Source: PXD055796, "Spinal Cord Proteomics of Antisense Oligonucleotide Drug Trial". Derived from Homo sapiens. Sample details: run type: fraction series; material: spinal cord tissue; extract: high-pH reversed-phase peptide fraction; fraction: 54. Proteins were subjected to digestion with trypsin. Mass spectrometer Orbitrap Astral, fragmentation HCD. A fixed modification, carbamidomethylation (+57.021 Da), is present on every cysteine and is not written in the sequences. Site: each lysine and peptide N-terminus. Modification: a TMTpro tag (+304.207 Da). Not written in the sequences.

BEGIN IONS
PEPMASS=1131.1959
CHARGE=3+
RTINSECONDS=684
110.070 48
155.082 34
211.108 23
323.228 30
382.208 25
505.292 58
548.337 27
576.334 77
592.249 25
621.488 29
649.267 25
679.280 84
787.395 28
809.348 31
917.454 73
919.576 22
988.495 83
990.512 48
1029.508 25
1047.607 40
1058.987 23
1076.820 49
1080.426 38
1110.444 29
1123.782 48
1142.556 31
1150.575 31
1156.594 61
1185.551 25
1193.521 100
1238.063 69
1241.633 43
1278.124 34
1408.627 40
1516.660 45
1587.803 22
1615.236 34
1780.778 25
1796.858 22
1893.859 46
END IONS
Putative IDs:
* AEAPEDAPGVQELYTHWLQGTDSECAGR (0.99)
Modified residues: only the fixed ones; Elemental formula: C139[13C]7H220N38[15N]2O51S; Precursor mass error: -2.6 ppm; Intensity explained: 64%; Backbone bonds with an ion: 14 of 27; Protein match: Cytosolic iron-sulfur assembly component 3 (CIAO3, Q9H6Q4); Protein positions: 429-456; Protein's organism: Homo sapiens; Neutral mass: 3390.566 Da
Peaks accounted for: {"592.249": "y5", "679.280": "y6", "1080.426": "y10", "1193.521": "y11", "1516.660": "y13", "809.348": "y14^2", "1780.778": "y15", "1893.859": "y16", "1238.063": "y22^2", "1408.627": "y25^2", "505.292": "b2", "576.334": "b3", "917.454": "b6", "988.495": "b7", "1142.556": "b9", "1241.633": "b10", "1156.594": "b18^2", "548.337": "a3", "155.082": "internal PG", "382.208": "internal PGVQ", "110.070": "immonium H"}